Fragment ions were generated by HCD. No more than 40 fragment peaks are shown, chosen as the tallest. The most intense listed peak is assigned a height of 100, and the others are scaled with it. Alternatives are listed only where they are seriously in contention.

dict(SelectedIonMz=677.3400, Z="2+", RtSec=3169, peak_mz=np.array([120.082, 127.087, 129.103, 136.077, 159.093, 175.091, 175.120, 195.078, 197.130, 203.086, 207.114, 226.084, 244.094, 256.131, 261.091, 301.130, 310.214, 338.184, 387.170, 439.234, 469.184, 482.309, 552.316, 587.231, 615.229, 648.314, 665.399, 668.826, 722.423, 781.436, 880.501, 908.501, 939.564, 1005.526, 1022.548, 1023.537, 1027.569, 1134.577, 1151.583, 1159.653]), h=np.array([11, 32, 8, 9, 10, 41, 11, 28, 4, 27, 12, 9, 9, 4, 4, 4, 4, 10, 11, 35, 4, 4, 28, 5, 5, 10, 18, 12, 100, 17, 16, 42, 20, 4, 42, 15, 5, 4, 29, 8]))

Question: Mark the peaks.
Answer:
136.077  imm Y
159.093  imm W
175.091  a2
175.120  y1
203.086  b2
226.084  internal EN-18
244.094  internal EN
261.091  internal ME
301.130  internal NW
338.184  y2
439.234  y3
552.316  y4
615.229  b5-17
665.399  y5
668.826  prec-17^2+
722.423  y6
908.501  y7
1005.526  y8-17
1022.548  y8
1151.583  y9

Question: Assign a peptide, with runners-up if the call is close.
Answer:
1. AMENWGLITYR (confidence 99%)

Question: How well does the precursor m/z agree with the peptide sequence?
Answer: The calculated value is m/z 677.3346, and the resulting error is +7.9 ppm.